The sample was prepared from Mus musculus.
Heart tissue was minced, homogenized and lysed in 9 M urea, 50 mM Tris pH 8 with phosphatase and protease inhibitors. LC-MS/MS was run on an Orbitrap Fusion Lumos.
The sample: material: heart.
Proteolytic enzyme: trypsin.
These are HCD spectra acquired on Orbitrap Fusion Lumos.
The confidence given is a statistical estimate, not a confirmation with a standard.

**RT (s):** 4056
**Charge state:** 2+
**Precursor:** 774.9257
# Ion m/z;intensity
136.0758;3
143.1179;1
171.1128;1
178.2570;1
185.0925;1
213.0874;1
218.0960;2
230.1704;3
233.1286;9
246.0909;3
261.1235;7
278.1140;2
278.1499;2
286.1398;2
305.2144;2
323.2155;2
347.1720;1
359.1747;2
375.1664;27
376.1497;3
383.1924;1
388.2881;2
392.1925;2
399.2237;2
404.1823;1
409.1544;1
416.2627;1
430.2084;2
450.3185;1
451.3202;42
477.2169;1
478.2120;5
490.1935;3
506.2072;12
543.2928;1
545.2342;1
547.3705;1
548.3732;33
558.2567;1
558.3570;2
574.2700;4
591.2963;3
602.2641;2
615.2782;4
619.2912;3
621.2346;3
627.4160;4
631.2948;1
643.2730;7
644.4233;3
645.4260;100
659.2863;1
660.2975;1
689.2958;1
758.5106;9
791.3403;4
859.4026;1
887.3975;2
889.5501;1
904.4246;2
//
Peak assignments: 136.0758: imm. Y, 143.1179: a2, 171.1128: b2, 185.0925: DP-CO internal, 213.0874: DP internal, 218.0960: NM-CO internal, 233.1286: PY-CO internal, 246.0909: NM internal, 261.1235: PY internal, 278.1140: YN internal, 286.1398: b3, 305.2144: intact tag, 359.1747: NML internal, 375.1664: PYN internal, 376.1497: DPY internal, 383.1924: b4, 409.1544: YNM internal, 451.3202: y1, 490.1935: DPYN internal, 506.2072: PYNM internal, 548.3732: y2, 619.2912: PYNML internal, 627.4160: y3-H2O, 643.2730: b6-NH3, 645.4260: y3, 660.2975: b6, 758.5106: y4, 791.3403: b7, 887.3975: b8-NH3, 889.5501: y5, 904.4246: b8
Peptide: GLDPYNMLPPK[+304.2071]
Match confidence: 99%
Close rivals: nothing close
Elemental formula: C65[13C]7H114N14[15N]2O19S
Calculated monoisotopic mass: 1547.8342 Da
Intensity explained: 83%
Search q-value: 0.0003
Neutral mass: 1547.837 Da
Residues whose order the peaks leave open: G1-L2, Y5-N6